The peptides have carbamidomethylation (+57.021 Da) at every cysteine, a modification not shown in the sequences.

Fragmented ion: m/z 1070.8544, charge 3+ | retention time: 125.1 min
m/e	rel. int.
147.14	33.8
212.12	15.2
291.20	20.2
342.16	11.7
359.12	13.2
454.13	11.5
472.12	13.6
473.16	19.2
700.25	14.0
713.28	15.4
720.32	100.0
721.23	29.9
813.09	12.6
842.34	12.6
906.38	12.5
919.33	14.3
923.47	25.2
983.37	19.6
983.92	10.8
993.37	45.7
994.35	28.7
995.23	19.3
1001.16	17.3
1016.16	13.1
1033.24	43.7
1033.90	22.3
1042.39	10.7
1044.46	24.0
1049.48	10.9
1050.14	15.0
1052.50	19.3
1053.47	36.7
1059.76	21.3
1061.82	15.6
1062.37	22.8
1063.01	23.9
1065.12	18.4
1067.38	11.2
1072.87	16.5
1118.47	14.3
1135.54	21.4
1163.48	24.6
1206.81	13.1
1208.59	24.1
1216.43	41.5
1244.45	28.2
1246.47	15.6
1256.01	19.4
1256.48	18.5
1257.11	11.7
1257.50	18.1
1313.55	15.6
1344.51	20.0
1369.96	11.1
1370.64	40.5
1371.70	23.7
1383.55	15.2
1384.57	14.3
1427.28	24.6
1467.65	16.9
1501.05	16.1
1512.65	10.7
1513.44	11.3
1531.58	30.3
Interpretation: NPM[Oxidation]LDLTSLEDKPLDEGYGISSVPSTSNSK
Confidence: firm
Matched intensity: 43% | Cleavages seen: 15 of 29 | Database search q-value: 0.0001 | Taxon: Mus musculus | Measured neutral mass: 3209.541 Da
What each peak is: 147.14 y1, 212.12 b2, 359.12 b3, 454.13 b4-H2O or y9^2, 472.12 b4, 700.25 b6, 720.32 y7, 721.23 y7 isotope, 906.38 y9, 919.33 y18^2, 983.92 y19^2, 993.37 y10, 994.35 y10 isotope, 1033.24 y29^3, 1053.47 b19^2, 1065.12 p-H2O^3, 1163.48 y12, 1246.47 b23^2, 1256.01 y24^2, 1370.64 y26^2, 1383.55 y14, 1384.57 y14 isotope, 1512.65 y15

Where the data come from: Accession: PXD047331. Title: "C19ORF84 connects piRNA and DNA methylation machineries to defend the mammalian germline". The sample was taken from Mus musculus. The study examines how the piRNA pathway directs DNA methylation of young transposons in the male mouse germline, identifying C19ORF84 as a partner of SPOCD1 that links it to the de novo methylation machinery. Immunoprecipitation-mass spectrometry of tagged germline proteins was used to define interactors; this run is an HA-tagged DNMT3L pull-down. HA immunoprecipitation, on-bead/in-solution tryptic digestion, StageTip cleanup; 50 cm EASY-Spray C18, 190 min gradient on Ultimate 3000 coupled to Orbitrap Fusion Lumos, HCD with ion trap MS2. Digestion was done with trypsin. Setup: Orbitrap Fusion Lumos, HCD. Fragments were measured at unit resolution, so match them within 0.5 m/z.